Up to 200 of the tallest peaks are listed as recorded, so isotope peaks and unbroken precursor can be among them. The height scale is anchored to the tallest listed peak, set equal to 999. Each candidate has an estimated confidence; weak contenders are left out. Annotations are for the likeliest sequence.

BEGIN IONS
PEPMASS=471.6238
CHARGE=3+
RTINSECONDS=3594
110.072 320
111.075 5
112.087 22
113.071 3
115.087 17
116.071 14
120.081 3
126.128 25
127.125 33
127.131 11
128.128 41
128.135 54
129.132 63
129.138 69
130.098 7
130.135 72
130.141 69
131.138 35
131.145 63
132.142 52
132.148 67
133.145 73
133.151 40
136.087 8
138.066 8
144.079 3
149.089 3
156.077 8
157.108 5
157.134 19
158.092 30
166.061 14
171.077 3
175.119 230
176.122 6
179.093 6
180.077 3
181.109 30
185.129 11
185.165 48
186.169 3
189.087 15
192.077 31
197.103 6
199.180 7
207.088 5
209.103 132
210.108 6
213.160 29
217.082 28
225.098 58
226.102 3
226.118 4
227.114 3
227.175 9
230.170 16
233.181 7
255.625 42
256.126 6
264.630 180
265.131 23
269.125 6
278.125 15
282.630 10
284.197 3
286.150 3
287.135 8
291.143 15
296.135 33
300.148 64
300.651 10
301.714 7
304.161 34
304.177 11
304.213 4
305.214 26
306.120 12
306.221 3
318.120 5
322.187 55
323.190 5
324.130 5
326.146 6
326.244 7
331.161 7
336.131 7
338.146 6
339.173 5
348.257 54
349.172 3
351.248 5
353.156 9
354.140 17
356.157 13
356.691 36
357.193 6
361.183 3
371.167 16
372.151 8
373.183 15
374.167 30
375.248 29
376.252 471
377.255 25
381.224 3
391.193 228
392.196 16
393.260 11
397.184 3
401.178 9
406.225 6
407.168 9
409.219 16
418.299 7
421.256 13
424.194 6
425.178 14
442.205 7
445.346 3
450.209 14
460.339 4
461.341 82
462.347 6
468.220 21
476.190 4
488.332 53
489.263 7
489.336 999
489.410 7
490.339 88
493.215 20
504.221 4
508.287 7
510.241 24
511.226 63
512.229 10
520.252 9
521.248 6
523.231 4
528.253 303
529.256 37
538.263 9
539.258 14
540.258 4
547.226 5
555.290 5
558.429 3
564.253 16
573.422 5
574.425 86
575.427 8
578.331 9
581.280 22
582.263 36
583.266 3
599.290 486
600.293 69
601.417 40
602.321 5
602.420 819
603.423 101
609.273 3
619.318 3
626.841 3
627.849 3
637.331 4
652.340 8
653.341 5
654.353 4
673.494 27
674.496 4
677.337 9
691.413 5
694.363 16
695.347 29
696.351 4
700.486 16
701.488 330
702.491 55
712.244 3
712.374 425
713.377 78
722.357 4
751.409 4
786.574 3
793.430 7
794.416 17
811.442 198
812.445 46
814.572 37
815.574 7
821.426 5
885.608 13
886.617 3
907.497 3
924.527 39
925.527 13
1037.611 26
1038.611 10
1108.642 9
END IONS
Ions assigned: 175.119 is y1 +R, 304.161 is y2 +E, 391.193 is y3 +S, 528.253 is y4 +H, 264.630 is y4^2, 599.290 is y5 +A, 300.148 is y5^2, 712.374 is y6 +L, 356.691 is y6^2, 811.442 is y7 +V, 406.225 is y7^2, 924.527 is y8 +I, 1037.611 is y9 +L, 376.252 is b1 +[TMTpro]-A, 489.336 is b2 +L, 602.420 is b3 +I, 701.488 is b4 +V, 814.572 is b5 +L, 885.608 is b6 +A, 157.108 is y1-18, 158.092 is y1-17, 286.150 is y2-18, 287.135 is y2-17, 373.183 is y3-18, 374.167 is y3-17, 510.241 is y4-18, 511.226 is y4-17, 255.625 is y4-18^2, 581.280 is y5-18, 582.263 is y5-17, 291.143 is y5-18^2, 694.363 is y6-18, 695.347 is y6-17, 793.430 is y7-18, 794.416 is y7-17, 907.497 is y8-17, 348.257 is a1, 461.341 is a2, 574.425 is a3, 673.494 is a4, 786.574 is a5, 157.134 is int. LA-28, 181.109 is int. AH-28, 185.129 is int. LA, 185.165 is int. IV-28, 189.087 is int. SE-28, 197.103 is int. HS-28, 199.180 is int. LI-28, 207.088 is int. HS-18, 209.103 is int. AH, 213.160 is int. IV, 217.082 is int. SE, 225.098 is int. HS, 227.175 is int. LI, 278.125 is int. AHS-18, 284.197 is int. VLA, 296.135 is int. AHS, 322.187 is int. LAH, 326.244 is int. LIV, 336.131 is int. HSE-18, 354.140 is int. HSE, 409.219 is int. LAHS, 421.256 is int. VLAH, 425.178 is int. AHSE, 110.072 is H immonium, 112.087 is R-17 immonium, 305.214 is whole tag, 126.128 is reporter, 127.125 is reporter, 127.131 is reporter, 128.128 is reporter, 128.135 is reporter, 129.132 is reporter, 129.138 is reporter, 130.135 is reporter, 130.141 is reporter, 131.138 is reporter, 131.145 is reporter, 132.142 is reporter, 132.148 is reporter, 133.145 is reporter, 133.151 is reporter, 111.075 is H immonium iso1, 176.122 is y1 iso1, 186.169 is int. IV-28 iso1, 210.108 is int. AH iso1, 226.102 is int. HS iso1, 256.126 is y4-18^2 iso1, 265.131 is y4^2 iso1, 300.651 is y5^2 iso1, 306.221 is whole tag iso1, 323.190 is int. LAH iso1, 357.193 is y6^2 iso1, 377.255 is b1 iso1, 392.196 is y3 iso1, 462.347 is a2 iso1, 490.339 is b2 iso1, 512.229 is y4-17 iso1, 529.256 is y4 iso1, 575.427 is a3 iso1, 583.266 is y5-17 iso1, 600.293 is y5 iso1, 603.423 is b3 iso1, 674.496 is a4 iso1, 696.351 is y6-17 iso1, 702.491 is b4 iso1, 713.377 is y6 iso1, 812.445 is y7 iso1, 815.574 is b5 iso1, 886.617 is b6 iso1, 925.527 is y8 iso1, 1038.611 is y9 iso1
Top candidate: [TMTpro]-ALIVLAHSER
ID confidence: 0.99
Theoretical neutral mass: 1411.8472 Da; Error: +1.7 ppm; Bond coverage: 9 of 9; Protein: NAD(P)H dehydrogenase [quinone] 1 (NQO1, P15559); Position in protein: 6-15; Neutral mass: 1411.850 Da; Order taken from the database: none

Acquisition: The sample: organism: Homo sapiens; influenza A virus; strain: A549; material: cells; fraction: F14. Digested with trypsin. Fragmentation by HCD.